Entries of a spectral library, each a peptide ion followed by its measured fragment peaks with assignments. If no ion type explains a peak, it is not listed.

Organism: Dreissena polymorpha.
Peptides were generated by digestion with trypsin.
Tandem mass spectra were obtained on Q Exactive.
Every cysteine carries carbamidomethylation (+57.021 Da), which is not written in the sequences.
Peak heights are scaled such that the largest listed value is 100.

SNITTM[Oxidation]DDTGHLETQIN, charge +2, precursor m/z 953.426
133.061 / 12 y1
174.087 / 3 a2
185.056 / 10 b2-NH3
197.129 / 9 int(IT-H2O)
202.082 / 100 b2
214.155 / 11 int(QI-CO)
215.138 / 7 int(IT)
230.113 / 15 int(TQ)
242.152 / 3 int(QI)
246.144 / 14 y2
287.169 / 4 a3
315.166 / 19 b3
343.197 / 2 int(TQI)
356.190 / 2 y3-H2O
357.177 / 2 y3-NH3
398.202 / 5 b4-H2O
399.186 / 7 b4-NH3
416.212 / 11 b4
1127.515 / 3 y10
1242.575 / 3 y11
1426.640 / 4 y13-CH4SO
1431.598 / 6 b13
1490.637 / 3 y13
1591.681 / 3 y14
Match confidence: 99%

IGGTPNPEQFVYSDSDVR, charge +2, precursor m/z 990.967
136.075 / 15 immonium Y
171.112 / 10 b2
175.119 / 21 y1
181.097 / 12 int(TP-H2O)
184.108 / 13 int(PN-CO)
199.108 / 5 int(TP)
212.103 / 46 int(PN)
227.102 / 13 int(PE)
228.134 / 12 b3
274.187 / 73 y2
311.171 / 15 b4-H2O
329.182 / 11 b4
355.162 / 18 int(PEQ)
438.198 / 6 int(PNPE)
476.248 / 20 y4
502.232 / 5 int(PEQF)
522.271 / 9 b6-H2O
540.280 / 4 b6
591.272 / 4 y5
678.307 / 26 y6
721.330 / 20 y12²⁺
826.883 / 11 y14²⁺
841.368 / 52 y7
940.431 / 31 y8
1087.504 / 37 y9
1198.550 / 5 y10-NH3
1215.565 / 23 y10
1344.601 / 14 y11
1441.657 / 100 y12
1652.741 / 38 y14
Match confidence: 99%

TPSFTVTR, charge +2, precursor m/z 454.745
70.066 / 100 immonium P
72.081 / 36 immonium V
74.061 / 17 a1
120.081 / 33 immonium F
157.097 / 11 int(PS-CO)
158.093 / 9 y1-NH3
167.082 / 11 int(PS-H2O)
171.113 / 28 a2
173.129 / 4 int(TV-CO)
175.119 / 53 y1
185.092 / 14 int(PS)
199.108 / 18 b2
201.123 / 16 int(TV)
286.138 / 3 b3
303.176 / 4 y5-H2O²⁺
346.688 / 4 y6-H2O²⁺
375.234 / 10 y3
404.222 / 25 y7²⁺
476.283 / 37 y4
623.352 / 31 y5
710.383 / 65 y6
Match confidence: 98%

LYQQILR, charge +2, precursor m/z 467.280
84.045 / 5 immonium Q-NH3
86.097 / 100 immonium L/I
101.072 / 9 immonium Q
112.087 / 1 immonium R-NH3
136.076 / 48 immonium Y
158.093 / 4 y1-NH3
175.119 / 23 y1
199.181 / 11 int(IL-CO)
227.176 / 3 int(IL)
249.160 / 26 a2
271.177 / 3 y2-NH3
277.156 / 3 b2
288.203 / 7 y2
292.130 / 1 int(YQ)
401.287 / 5 y3
529.346 / 14 y4
640.380 / 7 y5-NH3
657.405 / 38 y5
820.474 / 9 y6
Match confidence: 99%

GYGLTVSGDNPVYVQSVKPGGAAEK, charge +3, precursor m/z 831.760
173.129 / 23 int(TV-CO)
193.097 / 35 a2
197.129 / 6 int(PV)
201.123 / 13 int(TV)
215.139 / 5 int(LT)
221.092 / 35 b2
254.150 / 17 int(GLT-H2O)
258.145 / 5 y2-H2O
272.163 / 6 int(GLT)
276.155 / 6 y2
278.113 / 81 b3
311.172 / 7 int(NPV)
347.191 / 5 y3
363.203 / 19 a4
374.128 / 7 int(SGDN)
391.199 / 6 b4
474.235 / 13 b5-H2O
483.223 / 5 int(PGGAAE)
492.243 / 5 b5
573.302 / 15 b6-H2O
611.316 / 15 y7-H2O
629.325 / 100 y7
667.355 / 12 y13²⁺
757.419 / 31 y8
765.420 / 38 y15²⁺
822.440 / 15 y16²⁺
856.485 / 6 y9
908.465 / 14 y18²⁺
943.524 / 36 y10
951.980 / 20 y19²⁺
1001.509 / 12 y20²⁺
1053.575 / 9 y11-H2O
1054.557 / 31 y11-NH3
1071.580 / 47 y11
1170.650 / 55 y12
1333.710 / 66 y13
1432.782 / 12 y14
1529.829 / 24 y15
Match confidence: 99%